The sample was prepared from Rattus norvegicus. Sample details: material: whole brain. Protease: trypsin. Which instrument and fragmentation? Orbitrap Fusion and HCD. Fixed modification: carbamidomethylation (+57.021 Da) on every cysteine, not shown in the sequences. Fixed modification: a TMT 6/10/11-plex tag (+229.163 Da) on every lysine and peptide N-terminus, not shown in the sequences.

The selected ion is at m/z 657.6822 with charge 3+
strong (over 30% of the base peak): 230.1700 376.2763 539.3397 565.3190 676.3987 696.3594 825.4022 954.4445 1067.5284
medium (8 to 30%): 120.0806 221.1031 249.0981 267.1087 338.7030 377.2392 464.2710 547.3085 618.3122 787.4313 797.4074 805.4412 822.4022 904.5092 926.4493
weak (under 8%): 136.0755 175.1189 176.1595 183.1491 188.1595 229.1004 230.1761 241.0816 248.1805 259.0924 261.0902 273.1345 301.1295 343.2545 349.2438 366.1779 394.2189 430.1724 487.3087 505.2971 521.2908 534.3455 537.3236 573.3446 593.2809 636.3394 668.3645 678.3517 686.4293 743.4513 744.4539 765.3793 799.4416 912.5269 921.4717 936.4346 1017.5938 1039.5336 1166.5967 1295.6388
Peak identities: 954.4445 b6, 539.3397 y2, 376.2763 y1, 825.4022 b5, 230.1700 intact tag, 676.3987 y3, 696.3594 b4, 1067.5284 b7, 565.3190 b3, 338.7030 y3²⁺, 120.0806 Imm-F, 805.4412 y4, 926.4493 a6, 377.2392 b1, 797.4074 a5, 249.0981 internal EH-H2O, 267.1087 internal EH, 464.2710 b2, 787.4313 y4-H2O, 904.5092 y5, 547.3085 b3-H2O, 1166.5967 b8, 273.1345 internal HY-CO, 394.2189 y4-H2O²⁺, 241.0816 internal EE-H2O, 1039.5336 a7, 301.1295 internal HY, 668.3645 a4, 1295.6388 b9, 259.0924 internal EE, 349.2438 a1, 136.0755 Imm-Y, 366.1779 internal VEH, 537.3236 a3, 1017.5938 y6, 678.3517 b4-H2O, 430.1724 internal EHY, 261.0902 internal ME, 936.4346 b6-H2O
Putative IDs:
#1 FSTMEELVEHYK, firm, 99%
Mods: only the fixed ones | Formula: C84[13C]8H141N17[15N]2O26S | Calculated mass: 1970.0225 Da | Matched intensity: 88% | Cleavages seen: 11 of 11 | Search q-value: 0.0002 | Protein match: Cytoplasmic protein (Nck1, A0A9K3Y859) | Protein positions: 346-357 | Organism: Rattus norvegicus | Residues whose order the peaks leave open: none